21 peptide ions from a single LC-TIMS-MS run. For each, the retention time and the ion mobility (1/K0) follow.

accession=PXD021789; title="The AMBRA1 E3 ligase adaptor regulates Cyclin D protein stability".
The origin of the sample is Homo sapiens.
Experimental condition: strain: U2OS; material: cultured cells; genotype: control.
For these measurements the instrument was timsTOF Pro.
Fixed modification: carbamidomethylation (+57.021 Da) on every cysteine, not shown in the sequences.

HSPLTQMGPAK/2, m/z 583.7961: 7.8 min, 1/K0 0.898
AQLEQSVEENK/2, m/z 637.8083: 7.0 min, 1/K0 0.963
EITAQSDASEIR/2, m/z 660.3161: 9.5 min, 1/K0 0.962
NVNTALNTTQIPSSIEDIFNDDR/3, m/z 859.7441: 31.9 min, 1/K0 0.983
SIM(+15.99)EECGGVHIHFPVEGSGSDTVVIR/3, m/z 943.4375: 22.5 min, 1/K0 1.060
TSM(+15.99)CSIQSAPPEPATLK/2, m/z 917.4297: 14.5 min, 1/K0 1.106
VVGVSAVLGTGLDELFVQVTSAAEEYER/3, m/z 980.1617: 46.9 min, 1/K0 1.050
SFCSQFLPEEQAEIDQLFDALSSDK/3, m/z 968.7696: 40.4 min, 1/K0 1.035
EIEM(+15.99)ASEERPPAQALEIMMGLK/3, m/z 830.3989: 29.4 min, 1/K0 0.983
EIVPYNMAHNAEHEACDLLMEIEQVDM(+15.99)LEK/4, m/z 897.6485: 37.4 min, 1/K0 1.085
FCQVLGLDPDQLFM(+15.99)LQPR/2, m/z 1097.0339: 34.5 min, 1/K0 1.219
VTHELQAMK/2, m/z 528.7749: 5.0 min, 1/K0 0.875
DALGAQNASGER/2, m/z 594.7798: 4.3 min, 1/K0 0.881
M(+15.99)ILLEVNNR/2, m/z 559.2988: 15.7 min, 1/K0 0.898
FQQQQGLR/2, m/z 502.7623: 4.8 min, 1/K0 0.858
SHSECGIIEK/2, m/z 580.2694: 3.7 min, 1/K0 0.898
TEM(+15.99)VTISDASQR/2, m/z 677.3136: 9.1 min, 1/K0 0.968
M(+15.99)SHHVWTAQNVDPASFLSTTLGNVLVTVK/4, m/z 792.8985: 36.6 min, 1/K0 1.035
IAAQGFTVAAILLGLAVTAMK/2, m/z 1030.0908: 47.1 min, 1/K0 1.249
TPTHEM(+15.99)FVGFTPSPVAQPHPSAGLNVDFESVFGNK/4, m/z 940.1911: 29.5 min, 1/K0 0.988
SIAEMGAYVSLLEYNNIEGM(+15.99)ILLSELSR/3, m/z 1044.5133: 43.2 min, 1/K0 1.090